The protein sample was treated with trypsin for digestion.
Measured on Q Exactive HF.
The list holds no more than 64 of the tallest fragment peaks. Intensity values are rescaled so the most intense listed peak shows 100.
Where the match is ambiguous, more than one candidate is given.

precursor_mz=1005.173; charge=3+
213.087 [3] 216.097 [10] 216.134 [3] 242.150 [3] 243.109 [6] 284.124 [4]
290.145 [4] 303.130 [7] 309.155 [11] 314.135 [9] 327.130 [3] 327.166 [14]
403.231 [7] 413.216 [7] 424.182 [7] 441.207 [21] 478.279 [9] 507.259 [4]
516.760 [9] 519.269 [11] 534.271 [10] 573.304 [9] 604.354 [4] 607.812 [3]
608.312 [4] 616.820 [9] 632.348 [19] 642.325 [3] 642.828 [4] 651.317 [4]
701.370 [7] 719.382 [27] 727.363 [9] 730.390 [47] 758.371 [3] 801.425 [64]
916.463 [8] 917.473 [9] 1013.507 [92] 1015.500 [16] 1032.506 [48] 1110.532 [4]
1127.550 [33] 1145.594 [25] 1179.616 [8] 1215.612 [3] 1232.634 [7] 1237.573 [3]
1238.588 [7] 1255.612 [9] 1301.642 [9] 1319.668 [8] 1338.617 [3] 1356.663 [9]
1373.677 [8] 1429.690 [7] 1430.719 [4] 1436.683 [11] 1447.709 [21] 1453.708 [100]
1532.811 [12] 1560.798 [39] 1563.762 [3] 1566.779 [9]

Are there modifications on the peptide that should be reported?
Negative.

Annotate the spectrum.
290.145: y2 | 403.231: y3 | 534.271: y4 | 730.390: y6 | 801.425: y7 | 916.463: y8 | 1013.507: y9 | 507.259: y9^2+ | 1127.550: y10 | 1255.612: y11 | 1356.663: y12 | 1453.708: y13 | 727.363: y13^2+ | 1566.779: y14 | 519.269: b6 | 632.348: b7 | 719.382: b8 | 917.473: b10 | 1032.506: b11 | 516.760: b11^2+ | 1145.594: b12 | 573.304: b12^2+ | 1232.634: b13 | 616.820: b13^2+ | 1319.668: b14 | 1447.709: b15 | 1560.798: b16 | 1110.532: y10-NH3 | 1238.588: y11-NH3 | 1436.683: y13-NH3 | 701.370: b8-H2O | 607.812: b13-H2O^2+ | 1301.642: b14-H2O | 651.317: b14-H2O^2+ | 1429.690: b15-H2O | 1430.719: b15-NH3 | 604.354: a7 | 1532.811: a16 | 213.087: PD internal | 216.097: SQ internal | 242.150: QL internal | 243.109: QN internal | 284.124: PDA internal | 303.130: SSQ internal | 309.155: PTQ-H2O internal | 314.135: PTD internal | 327.130: NPD internal | 327.166: PTQ internal | 441.207: PTQN internal | 608.312: b13-H2O^2+ isotope

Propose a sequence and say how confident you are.
AGPGVHLSPTDISSQLPTQNPDAPVMLDR (99%)